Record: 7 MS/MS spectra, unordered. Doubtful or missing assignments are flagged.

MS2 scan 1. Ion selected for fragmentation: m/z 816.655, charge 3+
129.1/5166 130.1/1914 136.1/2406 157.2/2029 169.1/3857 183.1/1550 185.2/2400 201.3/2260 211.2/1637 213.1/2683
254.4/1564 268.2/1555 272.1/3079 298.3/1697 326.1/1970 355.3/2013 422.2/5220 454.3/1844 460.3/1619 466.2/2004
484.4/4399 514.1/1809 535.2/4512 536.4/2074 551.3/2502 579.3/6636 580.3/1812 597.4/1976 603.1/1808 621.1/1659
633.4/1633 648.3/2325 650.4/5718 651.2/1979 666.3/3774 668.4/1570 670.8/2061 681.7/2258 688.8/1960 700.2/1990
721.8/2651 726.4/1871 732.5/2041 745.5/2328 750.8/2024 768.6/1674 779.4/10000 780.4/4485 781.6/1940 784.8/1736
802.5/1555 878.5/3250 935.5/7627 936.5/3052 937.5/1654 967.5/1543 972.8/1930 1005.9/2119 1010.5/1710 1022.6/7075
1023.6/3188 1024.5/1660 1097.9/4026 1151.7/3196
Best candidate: S(ph)SDPDLSANSDQESGVEDLSC(cam)R [45%]; or SS(ph)DPDLSANSDQESGVEDLSC(cam)R [30%]; or SSDPDLSANS(ph)DQESGVEDLSC(cam)R [15%]; or SSDPDLS(ph)ANSDQESGVEDLSC(cam)R [5%]
These differ only in where the modification sits.
Marked peaks, assuming the first: 157.2 (b2-H3PO4 or y1-H2O); 272.1 (b3-H3PO4); 422.2 (y3); 484.4 (b5-H3PO4 or b9++); 535.2 (y4); 597.4 (b6-H3PO4); 633.4 (y5-NH3); 650.4 (y5); 651.2 (y5 iso1); 779.4 (y6); 780.4 (y6 iso1); 878.5 (y7); 935.5 (y8); 936.5 (y8 iso1); 967.5 (b9); 1022.6 (y9); 1023.6 (y9 iso1); 1097.9 (y20++); 1151.7 (y10)

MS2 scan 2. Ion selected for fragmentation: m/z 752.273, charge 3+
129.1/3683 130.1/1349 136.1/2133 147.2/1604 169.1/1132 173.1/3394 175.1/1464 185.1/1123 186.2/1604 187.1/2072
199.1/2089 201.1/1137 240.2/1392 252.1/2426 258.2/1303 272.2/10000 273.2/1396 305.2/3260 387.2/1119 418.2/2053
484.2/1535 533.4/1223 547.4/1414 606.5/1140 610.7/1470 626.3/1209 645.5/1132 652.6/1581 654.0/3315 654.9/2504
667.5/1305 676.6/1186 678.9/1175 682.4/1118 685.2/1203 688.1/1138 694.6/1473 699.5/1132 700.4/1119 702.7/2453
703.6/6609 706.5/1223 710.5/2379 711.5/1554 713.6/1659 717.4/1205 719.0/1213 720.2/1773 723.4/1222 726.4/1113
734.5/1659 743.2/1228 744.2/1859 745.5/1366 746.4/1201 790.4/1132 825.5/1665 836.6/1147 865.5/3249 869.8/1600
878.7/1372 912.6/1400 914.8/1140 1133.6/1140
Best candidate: AGEEDEGEEDS(ph)DSDYEISAK [90%]; or AGEEDEGEEDSDS(ph)DYEISAK [10%]
These differ only in where the modification sits.
PTMs: phosphorylation on S11; Theoretical neutral mass: 2253.7958 Da; Share of listed intensity explained: 20%
Marked peaks, assuming the first: 129.1 (b2); 136.1 (imm(Y)); 147.2 (y1); 201.1 (y2-NH3); 258.2 (b3); 305.2 (y3); 387.2 (b4); 418.2 (y4); 484.2 (b5-H2O); 547.4 (y5); 710.5 (y6); 825.5 (y7)

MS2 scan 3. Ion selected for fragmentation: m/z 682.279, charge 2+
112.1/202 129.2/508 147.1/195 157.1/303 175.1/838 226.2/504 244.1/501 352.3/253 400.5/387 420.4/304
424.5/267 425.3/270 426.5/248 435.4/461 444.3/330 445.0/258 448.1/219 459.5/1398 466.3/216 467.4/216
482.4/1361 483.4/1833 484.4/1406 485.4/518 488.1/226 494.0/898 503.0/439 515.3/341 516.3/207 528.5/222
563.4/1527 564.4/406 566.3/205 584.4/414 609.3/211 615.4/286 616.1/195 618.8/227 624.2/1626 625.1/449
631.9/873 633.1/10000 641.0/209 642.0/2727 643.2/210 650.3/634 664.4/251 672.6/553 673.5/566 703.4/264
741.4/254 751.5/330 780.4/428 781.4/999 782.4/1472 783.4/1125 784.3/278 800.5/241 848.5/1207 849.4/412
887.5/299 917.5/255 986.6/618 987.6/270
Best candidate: SSSSS(ph)PTSPGSFR [70%]; or S(ph)SSSSPTSPGSFR [10%]; or SS(ph)SSSPTSPGSFR [10%]; or SSSS(ph)SPTSPGSFR [5%]
These differ only in where the modification sits.
Marked peaks, assuming the first: 147.1 (a2); 175.1 (b2 or y1); 244.1 (b3-H2O); 459.5 (y9-H3PO4++); 466.3 (y4); 488.1 (a5); 515.3 (b6-H3PO4); 563.4 (y5); 564.4 (y5 iso1); 616.1 (b7-H3PO4); 633.1 (prec-H3PO4++); 650.3 (y6); 703.4 (b8-H3PO4); 751.5 (y7); 800.5 (b9-H3PO4); 848.5 (y8); 849.4 (y8 iso1); 917.5 (y9-H3PO4)

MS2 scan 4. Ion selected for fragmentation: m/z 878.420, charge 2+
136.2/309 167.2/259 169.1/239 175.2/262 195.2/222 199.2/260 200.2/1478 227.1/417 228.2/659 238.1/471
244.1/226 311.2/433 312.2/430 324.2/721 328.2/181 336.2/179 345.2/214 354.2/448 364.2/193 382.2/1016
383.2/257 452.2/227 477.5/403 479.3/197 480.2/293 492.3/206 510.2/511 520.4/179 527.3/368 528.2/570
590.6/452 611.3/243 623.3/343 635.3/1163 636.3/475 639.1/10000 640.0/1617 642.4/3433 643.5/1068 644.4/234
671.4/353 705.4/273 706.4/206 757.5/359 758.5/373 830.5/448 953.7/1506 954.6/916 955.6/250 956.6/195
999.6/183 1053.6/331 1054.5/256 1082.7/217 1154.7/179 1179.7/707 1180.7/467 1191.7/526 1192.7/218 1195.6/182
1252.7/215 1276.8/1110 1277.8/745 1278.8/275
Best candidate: SGS(ph)PAPPEPVDPSLGLR [85%]; or S(ph)GSPAPPEPVDPSLGLR [15%]
These differ only in where the modification sits.
PTMs: phosphorylation on S3; Theoretical neutral mass: 1754.8240 Da; Share of listed intensity explained: 61%
Marked peaks, assuming the first: 175.2 (y1); 311.2 (b4-H3PO4); 312.2 (b3); 345.2 (y3); 382.2 (b5-H3PO4); 383.2 (b5-H3PO4 iso1); 452.2 (a5); 477.5 (y9++); 479.3 (b6-H3PO4); 480.2 (b5); 527.3 (y5-H2O); 639.1 (y12++); 642.4 (y6); 643.5 (y6 iso1); 705.4 (b8-H3PO4); 757.5 (y7); 953.7 (y9); 954.6 (y9 iso1); 999.6 (b10); 1082.7 (y10); 1179.7 (y11); 1180.7 (y11 iso1); 1276.8 (y12); 1277.8 (y12 iso1)

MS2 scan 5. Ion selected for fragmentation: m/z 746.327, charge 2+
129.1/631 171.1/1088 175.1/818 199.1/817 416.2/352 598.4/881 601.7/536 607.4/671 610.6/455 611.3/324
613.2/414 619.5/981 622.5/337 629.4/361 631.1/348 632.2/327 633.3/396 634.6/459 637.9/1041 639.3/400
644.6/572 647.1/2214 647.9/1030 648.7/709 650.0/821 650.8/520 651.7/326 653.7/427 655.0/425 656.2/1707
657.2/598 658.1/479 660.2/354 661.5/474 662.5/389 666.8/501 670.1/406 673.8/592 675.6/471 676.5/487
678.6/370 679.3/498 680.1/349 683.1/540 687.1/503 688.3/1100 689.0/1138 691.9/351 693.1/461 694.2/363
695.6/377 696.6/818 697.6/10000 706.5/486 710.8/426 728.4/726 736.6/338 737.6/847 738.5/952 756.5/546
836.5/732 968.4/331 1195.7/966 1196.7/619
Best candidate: TPPSSGEPPKS(ph)GDR [95%]
PTMs: phosphorylation on S11; Theoretical neutral mass: 1490.6403 Da; Share of listed intensity explained: 46%
Marked peaks: 171.1 (a2); 175.1 (y1); 199.1 (b2); 416.2 (y4-H3PO4); 598.4 (y12-H3PO4++); 647.1 (y13-H3PO4++ or y12++); 656.2 (b7); 657.2 (b7 iso1); 697.6 (prec-H3PO4++); 737.6 (prec-H2O++); 738.5 (y7-H3PO4); 836.5 (y7); 1195.7 (y12-H3PO4); 1196.7 (y12-H3PO4 iso1)

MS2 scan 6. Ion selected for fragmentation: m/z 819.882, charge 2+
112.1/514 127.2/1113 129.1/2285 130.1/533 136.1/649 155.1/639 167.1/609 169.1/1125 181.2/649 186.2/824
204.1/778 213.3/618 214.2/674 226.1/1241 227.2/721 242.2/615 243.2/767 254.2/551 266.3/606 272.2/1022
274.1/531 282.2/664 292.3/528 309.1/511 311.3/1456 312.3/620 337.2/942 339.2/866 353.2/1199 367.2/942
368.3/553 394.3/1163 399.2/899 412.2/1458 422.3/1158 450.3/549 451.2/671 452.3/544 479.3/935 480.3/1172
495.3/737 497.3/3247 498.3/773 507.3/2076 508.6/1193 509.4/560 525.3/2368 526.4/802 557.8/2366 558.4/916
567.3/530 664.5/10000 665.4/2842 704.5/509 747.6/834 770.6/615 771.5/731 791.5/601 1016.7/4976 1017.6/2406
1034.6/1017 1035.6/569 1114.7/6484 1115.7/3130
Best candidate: GEGPAIPGDT(ph)PPPTPR [99%]
PTMs: phosphorylation on T10; Theoretical neutral mass: 1637.7451 Da; Share of listed intensity explained: 56%
Marked peaks: 169.1 (b2-H2O); 226.1 (b3-H2O); 254.2 (y2-H2O); 272.2 (y2); 394.3 (b5-H2O); 412.2 (b5); 497.3 (a6); 507.3 (b6-H2O); 525.3 (b6); 526.4 (b6 iso1); 557.8 (y10++); 567.3 (y5); 664.5 (y6); 665.4 (y6 iso1); 747.6 (y7-H3PO4); 791.5 (y15++); 1016.7 (y10-H3PO4); 1114.7 (y10); 1115.7 (y10 iso1)

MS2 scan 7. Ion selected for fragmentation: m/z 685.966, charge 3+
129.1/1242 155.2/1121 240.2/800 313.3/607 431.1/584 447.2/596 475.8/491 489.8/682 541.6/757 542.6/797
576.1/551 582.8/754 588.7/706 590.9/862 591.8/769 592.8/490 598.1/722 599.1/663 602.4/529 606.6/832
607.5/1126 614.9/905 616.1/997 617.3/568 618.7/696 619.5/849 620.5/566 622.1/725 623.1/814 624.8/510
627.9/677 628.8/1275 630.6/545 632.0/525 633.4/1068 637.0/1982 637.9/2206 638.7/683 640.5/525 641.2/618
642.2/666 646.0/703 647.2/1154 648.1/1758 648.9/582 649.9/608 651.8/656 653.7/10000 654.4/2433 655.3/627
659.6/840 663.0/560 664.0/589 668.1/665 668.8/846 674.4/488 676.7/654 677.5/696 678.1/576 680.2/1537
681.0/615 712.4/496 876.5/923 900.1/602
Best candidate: unassigned

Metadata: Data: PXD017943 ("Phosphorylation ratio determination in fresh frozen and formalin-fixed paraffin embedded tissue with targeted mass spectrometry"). The biological material was derived from Homo sapiens. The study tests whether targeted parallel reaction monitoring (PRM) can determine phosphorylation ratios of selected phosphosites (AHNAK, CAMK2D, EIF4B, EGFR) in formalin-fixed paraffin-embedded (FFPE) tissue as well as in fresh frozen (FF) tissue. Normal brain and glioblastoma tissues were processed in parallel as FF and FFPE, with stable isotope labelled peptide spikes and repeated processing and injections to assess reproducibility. These spectra were measured on Orbitrap Fusion Lumos. Fragments were measured at unit resolution, so match them within 0.5 m/z.